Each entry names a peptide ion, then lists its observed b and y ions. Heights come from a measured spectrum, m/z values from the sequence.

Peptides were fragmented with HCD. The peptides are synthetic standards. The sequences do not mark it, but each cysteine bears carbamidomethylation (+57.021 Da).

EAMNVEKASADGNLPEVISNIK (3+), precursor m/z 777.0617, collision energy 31
x 147.11 relInt 13 assignment y1
x 201.09 relInt 14 assignment b2
x 260.20 relInt 5 assignment y2
x 332.13 relInt 2 assignment b3
x 374.24 relInt 4 assignment y3
x 446.17 relInt 3 assignment b4
x 450.26 relInt 49 assignment y8++
x 461.27 relInt 14 assignment y4
x 545.24 relInt 6 assignment b5
x 573.76 relInt 3 assignment b11++
x 574.36 relInt 16 assignment y5
x 602.27 relInt 6 assignment b12++
x 659.29 relInt 4 assignment b13++
x 673.42 relInt 16 assignment y6
x 674.28 relInt 3 assignment b6
x 715.83 relInt 9 assignment b14++
x 802.47 relInt 13 assignment y7
x 873.41 relInt 5 assignment b8
x 892.97 relInt 3 assignment y17++
x 899.52 relInt 100 assignment y8
x 960.45 relInt 3 assignment b9
x 1012.60 relInt 4 assignment y9
x 1031.48 relInt 3 assignment b10
x 1065.05 relInt 3 assignment y20++
x 1146.51 relInt 3 assignment b11
x 1203.53 relInt 2 assignment b12
x 1317.57 relInt 10 assignment b13
x 1430.66 relInt 3 assignment b14

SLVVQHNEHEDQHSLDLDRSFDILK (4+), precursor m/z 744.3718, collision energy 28
x 147.11 relInt 38 assignment y1
x 201.12 relInt 92 assignment b2
x 260.20 relInt 17 assignment y2
x 300.19 relInt 63 assignment b3
x 373.28 relInt 29 assignment y3
x 399.26 relInt 11 assignment b4
x 439.76 relInt 12 assignment y7++
x 522.76 relInt 8 assignment b9++
x 553.81 relInt 31 assignment y9++
x 562.97 relInt 3 assignment y14+++
x 587.29 relInt 8 assignment b10++
x 611.33 relInt 3 assignment y10++
x 644.32 relInt 5 assignment y16+++
x 644.80 relInt 11 assignment b11++
x 690.01 relInt 9 assignment y17+++
x 708.83 relInt 8 assignment b12++
x 711.39 relInt 16 assignment y12++
x 733.02 relInt 4 assignment y18+++
x 771.04 relInt 16 assignment y19+++
x 777.36 relInt 8 assignment b13++
x 779.91 relInt 12 assignment y13++
x 816.72 relInt 46 assignment y20+++
x 843.94 relInt 9 assignment y14++
x 859.41 relInt 38 assignment y21+++
x 868.07 relInt 39 assignment b22+++
x 892.43 relInt 97 assignment y22+++
x 901.46 relInt 15 assignment y15++
x 905.76 relInt 26 assignment b23+++
x 907.46 relInt 6 assignment b8
x 925.45 relInt 100 assignment y23+++
x 943.46 relInt 11 assignment b24+++
x 965.98 relInt 12 assignment y16++

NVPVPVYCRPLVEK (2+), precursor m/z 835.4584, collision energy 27
x 147.11 relInt 1 assignment y1
x 214.12 relInt 13 assignment b2
x 276.16 relInt 2 assignment y2
x 311.17 relInt 7 assignment b3
x 375.22 relInt 1 assignment y3
x 410.24 relInt 4 assignment b4
x 532.78 relInt 1 assignment y8++
x 585.36 relInt 1 assignment y5
x 630.84 relInt 61 assignment y10++
x 680.38 relInt 1 assignment y11++
x 728.90 relInt 100 assignment y12++
x 741.46 relInt 1 assignment y6
x 778.44 relInt 3 assignment y13++
x 901.49 relInt 2 assignment y7
x 1064.56 relInt 5 assignment y8
x 1085.56 relInt 1 assignment b9
x 1163.62 relInt 1 assignment y9
x 1260.68 relInt 40 assignment y10
x 1359.75 relInt 2 assignment y11
x 1394.76 relInt 1 assignment b12
x 1456.80 relInt 16 assignment y12
x 1523.80 relInt 1 assignment b13

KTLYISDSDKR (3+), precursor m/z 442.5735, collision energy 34
x 152.11 relInt 3 assignment y2++
x 175.12 relInt 100 assignment y1
x 209.62 relInt 3 assignment y3++
x 230.15 relInt 7 assignment b2
x 253.14 relInt 28 assignment y4++
x 303.21 relInt 52 assignment y2
x 310.65 relInt 7 assignment y5++
x 343.23 relInt 7 assignment b3
x 354.17 relInt 20 assignment y6++
x 410.71 relInt 11 assignment y7++
x 418.24 relInt 13 assignment y3
x 492.24 relInt 17 assignment y8++
x 505.27 relInt 43 assignment y4
x 506.30 relInt 33 assignment b4
x 548.79 relInt 10 assignment y9++
x 599.31 relInt 13 assignment y10++
x 619.38 relInt 4 assignment b5
x 620.30 relInt 29 assignment y5
x 707.33 relInt 85 assignment y6
x 820.42 relInt 32 assignment y7
x 983.48 relInt 16 assignment y8

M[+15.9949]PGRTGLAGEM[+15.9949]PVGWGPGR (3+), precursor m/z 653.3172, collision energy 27
x 175.12 relInt 2 assignment y1
x 245.10 relInt 3 assignment b2
x 329.19 relInt 5 assignment y3
x 365.19 relInt 2 assignment b7++
x 386.21 relInt 19 assignment y4
x 400.71 relInt 5 assignment b8++
x 413.22 relInt 27 assignment y8++
x 429.22 relInt 4 assignment b9++
x 458.22 relInt 2 assignment b4
x 486.74 relInt 10 assignment y9++
x 493.74 relInt 37 assignment b10++
x 559.27 relInt 2 assignment b5
x 567.26 relInt 43 assignment b11++
x 572.29 relInt 12 assignment y5
x 579.77 relInt 1 assignment y11++
x 615.29 relInt 1 assignment y12++
x 615.78 relInt 3 assignment b12++
x 616.29 relInt 4 assignment b6
x 629.32 relInt 63 assignment y6
x 665.32 relInt 6 assignment b13++
x 693.83 relInt 4 assignment b14++
x 728.38 relInt 9 assignment y7
x 729.37 relInt 12 assignment b7
x 786.87 relInt 2 assignment b15++
x 800.41 relInt 15 assignment b8
x 815.38 relInt 2 assignment b16++
x 825.44 relInt 100 assignment y8
x 857.43 relInt 11 assignment y17++
x 857.43 relInt 11 assignment b9
x 905.95 relInt 4 assignment y18++
x 972.47 relInt 6 assignment y9
x 986.47 relInt 24 assignment b10
x 1133.51 relInt 20 assignment b11
x 1158.54 relInt 2 assignment y11
x 1229.57 relInt 1 assignment y12

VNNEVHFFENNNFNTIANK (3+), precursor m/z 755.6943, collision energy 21
x 147.11 relInt 8 assignment y1
x 214.12 relInt 41 assignment b2
x 261.16 relInt 22 assignment y2
x 332.19 relInt 31 assignment y3
x 404.22 relInt 3 assignment y7++
x 445.28 relInt 8 assignment y4
x 457.20 relInt 5 assignment b4
x 461.24 relInt 3 assignment y8++
x 518.26 relInt 4 assignment y9++
x 546.32 relInt 13 assignment y5
x 558.76 relInt 6 assignment b9++
x 575.29 relInt 7 assignment y10++
x 615.78 relInt 5 assignment b10++
x 660.37 relInt 31 assignment y6
x 672.80 relInt 11 assignment b11++
x 729.82 relInt 24 assignment b12++
x 803.36 relInt 11 assignment b13++
x 807.44 relInt 29 assignment y7
x 840.40 relInt 5 assignment b7
x 855.41 relInt 7 assignment y14++
x 904.94 relInt 6 assignment y15++
x 910.90 relInt 7 assignment b15++
x 921.48 relInt 13 assignment y8
x 967.45 relInt 3 assignment b16++
x 969.46 relInt 6 assignment y16++
x 987.47 relInt 7 assignment b8
x 1002.96 relInt 3 assignment b17++
x 1026.48 relInt 100 assignment y17++
x 1035.52 relInt 6 assignment y9
x 1116.51 relInt 11 assignment b9
x 1149.56 relInt 5 assignment y10
x 1230.55 relInt 5 assignment b10
x 1344.60 relInt 4 assignment b11

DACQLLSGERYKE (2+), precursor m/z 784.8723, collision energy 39
x 148.06 relInt 8 assignment y1
x 187.07 relInt 65 assignment b2
x 276.16 relInt 20 assignment y2
x 347.10 relInt 85 assignment b3
x 434.71 relInt 2 assignment y7++
x 439.22 relInt 9 assignment y3
x 475.16 relInt 22 assignment b4
x 588.24 relInt 14 assignment b5
x 595.32 relInt 25 assignment y4
x 724.36 relInt 9 assignment y5
x 781.38 relInt 37 assignment y6
x 868.42 relInt 100 assignment y7
x 981.50 relInt 88 assignment y8
x 1094.58 relInt 48 assignment y9
x 1130.53 relInt 2 assignment b10
x 1222.64 relInt 12 assignment y10
x 1382.67 relInt 1 assignment y11

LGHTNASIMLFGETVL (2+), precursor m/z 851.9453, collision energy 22
x 519.77 relInt 20 assignment b10++
x 594.30 relInt 30 assignment b6
x 686.34 relInt 48 assignment b13++
x 736.86 relInt 96 assignment b14++
x 778.43 relInt 100 assignment y7
x 786.40 relInt 70 assignment b15++
x 925.46 relInt 73 assignment b9
x 1038.54 relInt 46 assignment b10
x 1185.61 relInt 63 assignment b11
x 1371.67 relInt 28 assignment b13

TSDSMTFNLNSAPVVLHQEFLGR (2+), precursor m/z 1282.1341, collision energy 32
x 175.12 relInt 9 assignment y1
x 189.09 relInt 2 assignment b2
x 232.14 relInt 16 assignment y2
x 304.11 relInt 4 assignment b3
x 345.22 relInt 10 assignment y3
x 391.15 relInt 7 assignment b4
x 492.29 relInt 16 assignment y4
x 522.19 relInt 7 assignment b5
x 621.34 relInt 14 assignment y5
x 623.23 relInt 6 assignment b6
x 647.87 relInt 4 assignment y11++
x 749.39 relInt 25 assignment y6
x 770.30 relInt 6 assignment b7
x 884.35 relInt 4 assignment b8
x 886.45 relInt 47 assignment y7
x 971.02 relInt 2 assignment y17++
x 997.43 relInt 10 assignment b9
x 999.54 relInt 40 assignment y8
x 1021.54 relInt 6 assignment y18++
x 1087.06 relInt 1 assignment y19++
x 1098.61 relInt 20 assignment y9
x 1111.47 relInt 2 assignment b10
x 1130.58 relInt 6 assignment y20++
x 1197.67 relInt 3 assignment y10
x 1198.50 relInt 1 assignment b11
x 1269.54 relInt 2 assignment b12
x 1294.73 relInt 100 assignment y11
x 1365.76 relInt 24 assignment y12
x 1452.80 relInt 26 assignment y13
x 1566.84 relInt 30 assignment y14
x 1679.92 relInt 11 assignment y15
x 1793.97 relInt 12 assignment y16
x 1941.03 relInt 5 assignment y17

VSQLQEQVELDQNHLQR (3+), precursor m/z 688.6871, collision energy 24
x 175.12 relInt 4 assignment y1
x 187.11 relInt 16 assignment b2
x 303.18 relInt 4 assignment y2
x 315.17 relInt 25 assignment b3
x 398.21 relInt 2 assignment y6++
x 428.25 relInt 17 assignment b4
x 455.73 relInt 4 assignment y7++
x 512.27 relInt 6 assignment y8++
x 556.31 relInt 7 assignment b5
x 576.79 relInt 14 assignment y9++
x 626.33 relInt 19 assignment y10++
x 685.35 relInt 4 assignment b6
x 690.35 relInt 26 assignment y11++
x 754.88 relInt 64 assignment y12++
x 795.42 relInt 5 assignment y6
x 813.41 relInt 4 assignment b7
x 818.91 relInt 95 assignment y13++
x 875.45 relInt 100 assignment y14++
x 939.48 relInt 30 assignment y15++
x 982.99 relInt 37 assignment y16++
x 1023.53 relInt 5 assignment y8
x 1152.58 relInt 6 assignment y9
x 1251.64 relInt 3 assignment y10

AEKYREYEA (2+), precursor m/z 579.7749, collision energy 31
x 201.09 relInt 54 assignment b2
x 219.10 relInt 5 assignment y2
x 389.20 relInt 4 assignment b6++
x 470.73 relInt 16 assignment b7++
x 479.74 relInt 60 assignment y7++
x 492.25 relInt 4 assignment b4
x 535.25 relInt 40 assignment b8++
x 544.26 relInt 21 assignment y8++
x 648.35 relInt 6 assignment b5
x 667.30 relInt 21 assignment y5
x 777.39 relInt 13 assignment b6
x 830.37 relInt 100 assignment y6
x 940.45 relInt 22 assignment b7
x 958.46 relInt 78 assignment y7
x 1069.49 relInt 9 assignment b8
x 1087.51 relInt 9 assignment y8